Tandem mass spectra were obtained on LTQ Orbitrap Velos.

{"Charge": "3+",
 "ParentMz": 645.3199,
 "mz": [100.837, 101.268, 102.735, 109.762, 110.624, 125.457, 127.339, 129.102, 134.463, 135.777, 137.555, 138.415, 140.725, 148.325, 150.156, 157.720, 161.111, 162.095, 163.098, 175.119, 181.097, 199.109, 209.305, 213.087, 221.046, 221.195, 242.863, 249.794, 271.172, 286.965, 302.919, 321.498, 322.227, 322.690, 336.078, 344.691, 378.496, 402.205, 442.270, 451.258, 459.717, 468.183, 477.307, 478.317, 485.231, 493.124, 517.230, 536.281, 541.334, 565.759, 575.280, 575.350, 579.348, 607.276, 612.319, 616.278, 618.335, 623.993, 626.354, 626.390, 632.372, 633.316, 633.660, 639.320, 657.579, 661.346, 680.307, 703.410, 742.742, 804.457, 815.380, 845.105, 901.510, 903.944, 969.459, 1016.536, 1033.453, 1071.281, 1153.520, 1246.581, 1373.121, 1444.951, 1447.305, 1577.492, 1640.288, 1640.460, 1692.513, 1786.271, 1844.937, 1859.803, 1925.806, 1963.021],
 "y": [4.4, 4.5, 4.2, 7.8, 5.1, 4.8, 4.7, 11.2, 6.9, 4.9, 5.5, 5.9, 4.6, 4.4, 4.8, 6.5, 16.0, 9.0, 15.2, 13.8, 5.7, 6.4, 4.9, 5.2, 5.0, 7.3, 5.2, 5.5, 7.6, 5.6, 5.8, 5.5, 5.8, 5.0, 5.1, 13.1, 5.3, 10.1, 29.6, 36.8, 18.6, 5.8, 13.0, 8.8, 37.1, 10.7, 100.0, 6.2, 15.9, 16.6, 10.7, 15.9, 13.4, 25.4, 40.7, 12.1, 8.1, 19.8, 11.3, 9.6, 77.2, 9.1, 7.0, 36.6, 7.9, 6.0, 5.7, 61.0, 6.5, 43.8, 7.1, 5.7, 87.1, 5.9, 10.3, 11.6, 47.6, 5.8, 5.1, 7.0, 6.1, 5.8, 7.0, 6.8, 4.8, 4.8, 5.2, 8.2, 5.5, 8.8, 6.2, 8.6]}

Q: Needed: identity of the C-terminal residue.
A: Arginine [R].

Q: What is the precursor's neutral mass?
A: First m/z − 1.00728, then × 3: 1932.938 Da.

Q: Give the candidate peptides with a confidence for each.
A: (+304.21)-HVM(+15.99)DDDPTAGSVTLR
Confidence: 0.99
Other candidates: nothing close

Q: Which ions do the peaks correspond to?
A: 175.12 -> y1 | 575.35 -> y5 | 632.37 -> y6 | 703.41 -> y7 | 804.46 -> y8 | 901.51 -> y9 | 451.26 -> y9++ | 1016.54 -> y10 | 1246.58 -> y12 | 442.27 -> b1 | 541.33 -> b2 | 271.17 -> b2++ | 344.69 -> b3++ | 402.21 -> b4++ | 459.72 -> b5++ | 1033.45 -> b6 | 517.23 -> b6++ | 565.76 -> b7++ | 616.28 -> b8++ | 680.31 -> b10++ | 969.46 -> b6-CH4SO | 607.28 -> b8-H2O++ | 623.99 -> p-CH4SO+++ | 639.32 -> p-H2O+++ | 181.10 -> int(PT-H2O) | 199.11 -> int(PT) | 213.09 -> int(DP) | 493.12 -> int(M(+15.99)DDD)